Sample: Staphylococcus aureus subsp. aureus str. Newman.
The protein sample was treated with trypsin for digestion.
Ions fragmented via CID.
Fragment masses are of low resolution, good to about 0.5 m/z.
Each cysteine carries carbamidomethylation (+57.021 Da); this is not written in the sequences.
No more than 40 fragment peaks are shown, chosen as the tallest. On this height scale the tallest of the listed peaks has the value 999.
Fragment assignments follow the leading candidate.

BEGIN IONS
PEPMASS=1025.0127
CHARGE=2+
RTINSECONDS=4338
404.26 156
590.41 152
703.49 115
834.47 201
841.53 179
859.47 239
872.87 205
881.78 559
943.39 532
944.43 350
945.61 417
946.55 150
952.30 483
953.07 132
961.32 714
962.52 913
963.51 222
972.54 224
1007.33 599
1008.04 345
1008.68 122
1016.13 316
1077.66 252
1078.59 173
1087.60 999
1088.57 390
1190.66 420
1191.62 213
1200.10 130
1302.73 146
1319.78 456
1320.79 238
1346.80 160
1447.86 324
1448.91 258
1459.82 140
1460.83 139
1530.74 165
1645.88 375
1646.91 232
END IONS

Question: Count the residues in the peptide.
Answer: It contains 18 residues.

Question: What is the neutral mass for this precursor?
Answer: 2048.011 Da, which is the difference m/z − 1.00728 multiplied by 2.

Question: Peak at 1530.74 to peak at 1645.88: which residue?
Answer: The interval measures 115.14 and matches aspartate (D), residue mass 115.03.

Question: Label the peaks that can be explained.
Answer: 404.26 is y3 | 590.41 is y5 | 703.49 is y6 | 834.47 is y7 | 962.52 is y8 | 1077.66 is y9 | 1190.66 is y10 | 1319.78 is y11 | 1447.86 is y12 | 881.78 is y15^2 | 859.47 is b8 | 972.54 is b9 | 1087.60 is b10 | 1346.80 is b12 | 1459.82 is b13 | 1530.74 is b14 | 1645.88 is b15 | 952.30 is b17^2 | 1302.73 is y11-17 | 841.53 is b8-18 | 1016.13 is parent-18^2 | 963.51 is y8 iso1 | 1078.59 is y9 iso1 | 1088.57 is b10 iso1 | 1191.62 is y10 iso1 | 1320.79 is y11 iso1 | 1448.91 is y12 iso1 | 1460.83 is b13 iso1 | 1646.91 is b15 iso1

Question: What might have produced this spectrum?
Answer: ATDNSIKEIDQMIADKEK
Confidence: 99%

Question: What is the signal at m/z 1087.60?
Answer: The ion b10 accounts for m/z 1087.60: the first 10 residues (ATDNSIKEID), charge 1+.

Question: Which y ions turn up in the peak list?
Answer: y3, y5, y6, y7, y8, y9, y10, y11, y12 and y15.

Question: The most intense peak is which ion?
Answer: For m/z 1087.60, the assignment is b10: the first 10 residues (ATDNSIKEID), charge 1+.